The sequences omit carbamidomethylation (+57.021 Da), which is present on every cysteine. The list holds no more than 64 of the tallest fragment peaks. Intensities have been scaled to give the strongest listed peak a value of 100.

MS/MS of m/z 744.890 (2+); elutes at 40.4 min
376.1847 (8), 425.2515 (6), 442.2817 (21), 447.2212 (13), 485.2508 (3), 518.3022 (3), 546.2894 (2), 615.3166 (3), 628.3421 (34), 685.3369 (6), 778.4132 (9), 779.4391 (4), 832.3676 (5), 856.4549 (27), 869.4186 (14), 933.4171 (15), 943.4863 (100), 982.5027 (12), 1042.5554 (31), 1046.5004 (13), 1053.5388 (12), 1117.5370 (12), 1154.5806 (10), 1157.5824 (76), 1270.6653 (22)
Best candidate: AFIDVSIDGEPIGR
Match probability: 0.99
PTMs: none
Chemical formula: C66H105N17O22
Bond coverage: 7 of 13
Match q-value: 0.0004
Order not fixed by the main ion series: A1-F2, I7-D8, G9-E10, P11-R14
Peak identities:
- 376.1847: int. FID
- 425.2515: y4-NH3
- 442.2817: y4
- 447.2212: b4
- 518.3022: a5
- 546.2894: b5
- 615.3166: b6-H2O
- 628.3421: y6
- 856.4549: y8
- 943.4863: y9
- 1042.5554: y10
- 1157.5824: y11
- 1270.6653: y12

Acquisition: The specimen is from Arabidopsis thaliana. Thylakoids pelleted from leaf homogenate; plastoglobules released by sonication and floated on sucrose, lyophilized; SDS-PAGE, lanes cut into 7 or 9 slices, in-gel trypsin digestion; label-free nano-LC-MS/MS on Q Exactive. Sample details: strain: Col-0; time: 2.5 weeks growth; medium: soil, 16 hour photoperiod. The sample was digested using trypsin. Instrument for these spectra: Q Exactive.